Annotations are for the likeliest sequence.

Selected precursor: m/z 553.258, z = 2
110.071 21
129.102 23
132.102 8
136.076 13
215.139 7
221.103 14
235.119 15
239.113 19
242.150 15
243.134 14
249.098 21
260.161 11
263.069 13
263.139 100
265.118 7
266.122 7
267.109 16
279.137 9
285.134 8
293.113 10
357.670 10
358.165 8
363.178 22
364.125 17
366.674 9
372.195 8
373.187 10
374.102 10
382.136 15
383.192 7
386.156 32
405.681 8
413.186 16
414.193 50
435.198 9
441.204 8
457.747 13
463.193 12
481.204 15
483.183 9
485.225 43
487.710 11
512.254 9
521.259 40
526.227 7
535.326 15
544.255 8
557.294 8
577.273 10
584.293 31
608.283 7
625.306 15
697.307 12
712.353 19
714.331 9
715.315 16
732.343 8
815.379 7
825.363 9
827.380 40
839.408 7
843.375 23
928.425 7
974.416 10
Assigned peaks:
263.139 → y2
625.306 → y5
839.408 → y7
267.109 → b2
382.136 → b3
481.204 → b4
715.315 → b6
358.165 → b6²⁺
843.375 → b7
373.187 → y3-H2O
608.283 → y5-NH3
249.098 → b2-H2O
364.125 → b3-H2O
463.193 → b4-H2O
697.307 → b6-H2O
825.363 → b7-H2O
413.186 → b7-H2O²⁺
239.113 → a2
815.379 → a7
544.255 → prec-H2O²⁺
363.178 → internal PHQ
110.071 → imm. H
Putative peptide: EHDVPHQPF (0.99)
Mods: none
Backbone bonds with an ion: 5 of 8
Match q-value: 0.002
Species: Homo sapiens
Neutral mass: 1104.501 Da

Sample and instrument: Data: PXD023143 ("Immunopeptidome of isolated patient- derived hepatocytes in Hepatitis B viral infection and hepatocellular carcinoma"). The origin of the sample is Homo sapiens. Sample details: extract: HLA-I bound peptides (immunoprecipitation). The peptides under study were measured in the absence of a protease digestion step. Recorded with HCD fragmentation (instrument: Orbitrap Fusion Lumos).